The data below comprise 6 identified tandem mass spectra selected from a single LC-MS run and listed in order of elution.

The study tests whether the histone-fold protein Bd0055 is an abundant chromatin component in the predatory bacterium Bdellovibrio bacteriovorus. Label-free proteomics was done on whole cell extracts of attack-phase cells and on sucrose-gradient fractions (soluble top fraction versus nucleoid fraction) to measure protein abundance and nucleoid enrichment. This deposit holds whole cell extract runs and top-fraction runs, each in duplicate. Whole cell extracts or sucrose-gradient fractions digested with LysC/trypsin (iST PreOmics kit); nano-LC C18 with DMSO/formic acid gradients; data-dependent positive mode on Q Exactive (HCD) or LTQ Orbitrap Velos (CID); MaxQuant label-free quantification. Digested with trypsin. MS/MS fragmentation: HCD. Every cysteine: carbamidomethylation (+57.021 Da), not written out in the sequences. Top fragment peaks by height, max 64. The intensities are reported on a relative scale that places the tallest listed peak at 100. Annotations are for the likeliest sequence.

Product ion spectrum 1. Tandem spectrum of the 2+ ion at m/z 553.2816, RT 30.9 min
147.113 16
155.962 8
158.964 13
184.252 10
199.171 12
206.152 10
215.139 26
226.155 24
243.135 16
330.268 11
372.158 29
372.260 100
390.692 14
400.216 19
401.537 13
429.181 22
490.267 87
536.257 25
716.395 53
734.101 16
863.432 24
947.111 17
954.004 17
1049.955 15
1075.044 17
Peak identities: 147.113 (y1 +K); 372.260 (y3 +PK); 716.395 (y7); 863.432 (y8 +M[+15.9949]); 243.135 (b2 +EI); 372.158 (b3-H2O); 429.181 (b4-H2O); 215.139 (a2); 226.155 (int(PK))
Top hit: EIM[+15.9949]GATDPKK, very likely, 90%

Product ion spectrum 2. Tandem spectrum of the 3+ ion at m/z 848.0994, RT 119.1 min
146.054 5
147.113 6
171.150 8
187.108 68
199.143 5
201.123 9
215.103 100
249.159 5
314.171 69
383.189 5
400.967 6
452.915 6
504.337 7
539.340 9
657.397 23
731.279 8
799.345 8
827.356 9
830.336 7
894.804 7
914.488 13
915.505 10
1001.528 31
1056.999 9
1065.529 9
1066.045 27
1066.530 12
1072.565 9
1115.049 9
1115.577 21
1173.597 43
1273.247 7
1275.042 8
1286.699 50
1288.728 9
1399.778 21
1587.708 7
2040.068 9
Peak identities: 147.113 (y1 +K); 657.397 (y6); 914.488 (y9 +GAE); 1001.528 (y10 +S); 1072.565 (y11 +A); 1173.597 (y12 +T); 1286.699 (y13 +L); 1399.778 (y14 +I); 1065.529 (y21^2); 1115.049 (y22^2 +V); 215.103 (b2 +DV); 314.171 (b3 +V); 1056.999 (y21-NH3^2); 187.108 (a2); 171.150 (int(VV-CO)); 199.143 (int(VV))
Top hit: DVVVSDDGENLILTASGAEPVDAKK, very likely, 90%

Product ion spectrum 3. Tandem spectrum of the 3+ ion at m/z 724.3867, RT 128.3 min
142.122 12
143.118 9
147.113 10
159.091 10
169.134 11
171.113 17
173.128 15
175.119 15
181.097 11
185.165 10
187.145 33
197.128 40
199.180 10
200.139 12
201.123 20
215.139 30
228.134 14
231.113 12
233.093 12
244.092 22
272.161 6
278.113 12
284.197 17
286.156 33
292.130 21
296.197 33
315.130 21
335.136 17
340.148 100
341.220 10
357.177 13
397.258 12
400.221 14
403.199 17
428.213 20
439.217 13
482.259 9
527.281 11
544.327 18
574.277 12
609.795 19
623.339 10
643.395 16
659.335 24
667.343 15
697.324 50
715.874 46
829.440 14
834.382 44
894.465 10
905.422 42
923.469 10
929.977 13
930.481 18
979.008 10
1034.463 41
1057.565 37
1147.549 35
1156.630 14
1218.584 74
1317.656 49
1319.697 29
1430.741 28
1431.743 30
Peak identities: 175.119 (y1 +R); 697.324 (y7); 834.382 (y8 +H); 905.422 (y9 +A); 1034.463 (y10 +E); 1147.549 (y11 +L); 574.277 (y11^2); 1218.584 (y12 +A); 609.795 (y12^2); 1317.656 (y13 +V); 659.335 (y13^2); 1430.741 (y14 +I); 715.874 (y14^2); 829.440 (y16^2 +NI); 979.008 (y19^2 +VAE); 215.139 (b2 +LT); 197.128 (b2-H2O); 296.197 (b3-H2O); 187.145 (a2); 143.118 (int(VA-CO)); 171.113 (int(VA)); 173.128 (int(TV-CO)); 200.139 (int(NI-CO)); 201.123 (int(TV)); 228.134 (int(NI)); 244.092 (int(EN)); 272.161 (int(TVA)); 284.197 (int(IVA)); 315.130 (int(AEN)); 341.220 (int(NII)); 357.177 (int(ENI)); 428.213 (int(AENI)); 1431.743 (y14+i)
Top hit: LTVAENIIVALEAHGYSGASR, near certain, 99%

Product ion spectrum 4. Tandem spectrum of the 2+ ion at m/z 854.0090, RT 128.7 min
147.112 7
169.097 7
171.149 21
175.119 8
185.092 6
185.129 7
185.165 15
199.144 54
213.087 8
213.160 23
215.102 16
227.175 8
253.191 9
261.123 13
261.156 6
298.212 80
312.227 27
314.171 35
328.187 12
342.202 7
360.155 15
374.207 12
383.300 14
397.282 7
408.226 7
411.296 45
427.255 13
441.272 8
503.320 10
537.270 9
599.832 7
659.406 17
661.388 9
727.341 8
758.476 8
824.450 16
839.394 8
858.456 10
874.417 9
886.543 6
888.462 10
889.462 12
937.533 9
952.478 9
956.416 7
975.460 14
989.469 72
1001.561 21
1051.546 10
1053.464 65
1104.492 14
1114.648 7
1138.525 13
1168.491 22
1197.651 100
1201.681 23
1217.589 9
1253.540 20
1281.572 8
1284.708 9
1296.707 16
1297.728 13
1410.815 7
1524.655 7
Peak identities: 147.112 (y1 +K); 661.388 (y6); 824.450 (y7 +Y); 937.533 (y8 +I); 1197.651 (y10 +PY); 1296.707 (y11 +V); 199.144 (b2 +VV); 298.212 (b3 +V); 411.296 (b4 +I); 171.149 (a2); 383.300 (a4); 312.227 (int(VVI)); 374.207 (int(PYI)); 537.270 (int(PYIY))
Top hit: VVVIVPYIYSSQLVK, near certain, 99%
Likely interfering peptide: DPFM[+15.9949]SIDQVGVGSLVK [z=2] - 213.087 (b2); 360.155 (b3); 503.320 (y5); 659.406 (y7); 758.476 (y8); 1001.561 (y10); 1114.648 (y11); 1201.681 (y12)

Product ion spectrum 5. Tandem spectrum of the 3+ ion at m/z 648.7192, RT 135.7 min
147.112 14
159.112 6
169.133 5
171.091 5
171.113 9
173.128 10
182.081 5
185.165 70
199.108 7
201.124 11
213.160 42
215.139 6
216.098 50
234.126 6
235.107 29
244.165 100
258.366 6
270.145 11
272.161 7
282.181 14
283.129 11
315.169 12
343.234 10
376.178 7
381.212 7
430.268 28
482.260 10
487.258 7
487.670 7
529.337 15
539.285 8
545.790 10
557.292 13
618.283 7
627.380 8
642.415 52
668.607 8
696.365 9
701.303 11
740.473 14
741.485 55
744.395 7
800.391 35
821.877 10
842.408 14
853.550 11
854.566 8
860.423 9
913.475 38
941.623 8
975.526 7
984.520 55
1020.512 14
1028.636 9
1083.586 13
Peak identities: 147.112 (y1 +K); 244.165 (y2 +P); 343.234 (y3 +V); 430.268 (y4 +S); 529.337 (y5 +V); 642.415 (y6 +L); 741.485 (y7 +V); 854.566 (y8 +L); 1028.636 (y10 +SS); 213.160 (b2 +LV); 185.165 (a2); 171.113 (int(PT-CO)); 173.128 (int(SL-CO)); 199.108 (int(PT)); 201.124 (int(SL)); 215.139 (int(LT)); 235.107 (int(FS)); 272.161 (int(LTG)); 557.292 (int(PTSLTG))
Top hit: LVPTSLTGFSSLVLVSVPK, near certain, 99%

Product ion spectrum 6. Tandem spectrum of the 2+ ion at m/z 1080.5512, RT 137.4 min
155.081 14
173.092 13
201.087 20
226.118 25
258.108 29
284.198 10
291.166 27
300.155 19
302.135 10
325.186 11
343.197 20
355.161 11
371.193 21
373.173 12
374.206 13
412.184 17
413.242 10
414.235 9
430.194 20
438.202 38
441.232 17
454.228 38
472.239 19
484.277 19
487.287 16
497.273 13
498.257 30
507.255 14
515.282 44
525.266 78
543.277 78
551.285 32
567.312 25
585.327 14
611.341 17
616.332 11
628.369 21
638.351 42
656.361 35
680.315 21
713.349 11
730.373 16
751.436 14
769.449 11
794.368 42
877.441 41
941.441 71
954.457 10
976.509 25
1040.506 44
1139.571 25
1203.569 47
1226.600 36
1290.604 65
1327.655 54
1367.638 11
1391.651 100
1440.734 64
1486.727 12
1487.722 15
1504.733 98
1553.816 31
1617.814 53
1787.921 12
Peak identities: 291.166 (y3 +SGK); 438.202 (y4 +M[+15.9949]); 551.285 (y5 +L); 794.368 (y7 +NE); 941.441 (y8 +F); 1040.506 (y9 +V); 1203.569 (y10 +Y); 1290.604 (y11 +S); 1391.651 (y12 +T); 1504.733 (y13 +L); 1617.814 (y14 +I); 1787.921 (y16 +GL); 173.092 (b2 +AT); 373.173 (b4 +AE); 430.194 (b5 +G); 543.277 (b6 +L); 656.361 (b7 +I); 769.449 (b8 +L); 374.206 (y4-CH4SO); 487.287 (y5-CH4SO); 616.332 (y6-CH4SO); 730.373 (y7-CH4SO); 877.441 (y8-CH4SO); 976.509 (y9-CH4SO); 1139.571 (y10-CH4SO); 1226.600 (y11-CH4SO); 1327.655 (y12-CH4SO); 1440.734 (y13-CH4SO); 1486.727 (y13-H2O); 1553.816 (y14-CH4SO); 155.081 (b2-H2O); 226.118 (b3-H2O); 355.161 (b4-H2O); 412.184 (b5-H2O); 525.266 (b6-H2O); 638.351 (b7-H2O); 751.436 (b8-H2O); 515.282 (a6); 628.369 (a7); 201.087 (int(AE)); 258.108 (int(AEG)); 284.198 (int(GLI)); 300.155 (int(EGL)); 302.135 (int(TAE)); 371.193 (int(AEGL)); 413.242 (int(EGLI)); 1487.722 (y13-H2O+i)
Top hit: ATAEGLILTSYVFNELM[+15.9949]SGK, near certain, 99%